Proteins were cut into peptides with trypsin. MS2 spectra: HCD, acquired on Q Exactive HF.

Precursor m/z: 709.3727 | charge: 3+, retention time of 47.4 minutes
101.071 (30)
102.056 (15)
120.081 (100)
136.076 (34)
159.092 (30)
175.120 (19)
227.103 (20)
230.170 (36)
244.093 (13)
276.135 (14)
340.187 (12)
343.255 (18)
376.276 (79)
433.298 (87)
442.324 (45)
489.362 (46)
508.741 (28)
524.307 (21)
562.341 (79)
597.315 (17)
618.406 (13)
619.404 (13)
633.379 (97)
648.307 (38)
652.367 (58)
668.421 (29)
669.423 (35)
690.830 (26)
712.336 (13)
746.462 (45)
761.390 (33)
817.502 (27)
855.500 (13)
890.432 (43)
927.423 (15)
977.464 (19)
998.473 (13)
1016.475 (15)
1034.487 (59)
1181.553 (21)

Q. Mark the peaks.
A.
- y1, 376.276
- y2, 433.298
- y3, 562.341
- y4, 633.379
- y5, 746.462
- y6, 817.502
- b4, 648.307
- b5, 761.390
- b6, 890.432
- b7, 977.464
- b8, 1034.487
- b9, 1181.553
- b8-H2O, 1016.475
- internal FQ, 276.135
- immonium Q, 101.071
- immonium E, 102.056
- immonium F, 120.081
- whole tag, 230.170

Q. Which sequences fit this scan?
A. [TMT6plex]-TSDDIESGFQALAEGK[TMT6plex]
P(correct): 0.99

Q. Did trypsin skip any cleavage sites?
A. None were missed.

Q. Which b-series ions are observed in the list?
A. b4, b5, b6, b7, b8 and b9.